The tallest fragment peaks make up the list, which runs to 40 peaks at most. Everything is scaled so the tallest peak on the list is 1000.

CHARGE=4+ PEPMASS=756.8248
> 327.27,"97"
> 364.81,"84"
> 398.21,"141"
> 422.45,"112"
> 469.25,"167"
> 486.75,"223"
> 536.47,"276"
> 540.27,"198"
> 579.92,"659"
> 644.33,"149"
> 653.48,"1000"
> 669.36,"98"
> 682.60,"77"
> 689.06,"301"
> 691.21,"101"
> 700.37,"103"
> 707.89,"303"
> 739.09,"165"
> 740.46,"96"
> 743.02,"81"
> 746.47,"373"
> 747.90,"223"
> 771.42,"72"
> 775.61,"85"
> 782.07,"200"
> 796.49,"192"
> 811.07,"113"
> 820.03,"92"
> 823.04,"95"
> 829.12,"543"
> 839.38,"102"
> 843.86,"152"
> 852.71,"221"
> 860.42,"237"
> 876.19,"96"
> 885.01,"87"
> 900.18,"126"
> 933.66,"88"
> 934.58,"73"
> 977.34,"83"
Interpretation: [Acetyl]-AAAAAAAGDS[Phospho]DS[Phospho]WDADAFSVEDPVRK[TMT6plex] (secure, 99%)
Mods: acetylation on the N-terminus, phosphorylation on S10, phosphorylation on S12 and a TMT 6/10/11-plex tag on K26; Chemical formula: C120[13C]4H189N32[15N]O51P2; Precursor mass error: -2.9 ppm; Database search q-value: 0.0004; From protein: Eukaryotic translation initiation factor 3 subunit J (EIF3J, O75822); Species: Homo sapiens; Measured neutral mass: 3023.270 Da; Order not shown by the fragments: A1-A4, G8-W13, P23-K26
Fragment ions: 364.81 [y4 2+], 422.45 [y5 2+ +D], 486.75 [y6 2+ +E], 536.47 [y7 2+ +V], 579.92 [y8 2+ +S], 653.48 [y9 2+ +F], 689.06 [y10 2+ +A], 746.47 [y11 2+ +D], 782.07 [y12 2+ +A], 839.38 [y13 2+ +D], 829.12 [y19 3+], 900.18 [y22 3+ +AAA], 327.27 [b4], 398.21 [b5 +A], 469.25 [b6 +A], 540.27 [b7 +A], 860.42 [b17 2+], 682.60 [b14-H3PO4 2+], 885.01 [b18-H3PO4 2+]

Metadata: Biological source: Homo sapiens. The sample: strain: HEK293T; material: cells; extract: phosphopeptide enrichment (Fe-NTA); fraction: 3. The proteins underwent trypsin digestion. Instrument: Orbitrap Fusion Lumos; fragmentation: CID. Fragments were measured at unit resolution, so match them within 0.5 m/z.